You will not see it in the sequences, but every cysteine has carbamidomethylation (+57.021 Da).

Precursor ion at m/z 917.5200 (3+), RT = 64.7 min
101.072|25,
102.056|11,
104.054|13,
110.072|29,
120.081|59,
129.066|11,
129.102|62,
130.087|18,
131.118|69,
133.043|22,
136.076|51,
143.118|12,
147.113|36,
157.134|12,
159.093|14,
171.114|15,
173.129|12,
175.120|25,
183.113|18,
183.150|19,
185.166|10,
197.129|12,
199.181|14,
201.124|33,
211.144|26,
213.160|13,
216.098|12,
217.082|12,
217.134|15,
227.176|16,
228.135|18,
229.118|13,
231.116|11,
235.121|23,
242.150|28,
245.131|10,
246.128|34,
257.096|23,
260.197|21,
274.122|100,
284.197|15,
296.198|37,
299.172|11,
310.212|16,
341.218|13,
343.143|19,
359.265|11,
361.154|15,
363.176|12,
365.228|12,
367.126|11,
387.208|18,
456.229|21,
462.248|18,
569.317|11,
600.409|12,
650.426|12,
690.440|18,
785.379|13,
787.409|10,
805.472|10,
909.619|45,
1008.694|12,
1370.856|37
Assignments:
* 101.072 = Q immonium
* 104.054 = M immonium
* 110.072 = H immonium
* 129.102 = y(1)-H2O
* 130.087 = y(1)-NH3
* 133.043 = C(cam) immonium
* 136.076 = Y immonium
* 147.113 = y(1)
* 246.128 = a(2)
* 260.197 = y(2)
* 274.122 = b(2)
* 284.197 = int. GLL
* 299.172 = int. QGL
* 310.212 = int. VPL
* 341.218 = int. VLQ
* 343.143 = int. CLS-H2O
* 359.265 = y(3)
* 361.154 = int. CLS
* 363.176 = int. PHQ
* 387.208 = b(3)
* 456.229 = b(4)-H2O
* 462.248 = int. PHQV
* 569.317 = b(5)-H2O
* 600.409 = y(5)
* 650.426 = int. PLVLQV
* 909.619 = y(8)
* 1370.856 = y(12)
Best match: LCLSLMSQGLLYPHQVPLVLQVLK picked at isotope +1
Estimated confidence: likely
Close rivals: LCLSLMSQ(+0.98)GLLYPHQVPLVLQVLK, unlikely
Deamidation and a 13C precursor both add about 1 Da.
Species: Homo sapiens; Neutral mass: 2749.538 Da (M+1 peak)

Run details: Origin (species): Homo sapiens. Sample conditions: material: ejaculated spermatozoa. The protease used was trypsin. Fragmentation: HCD.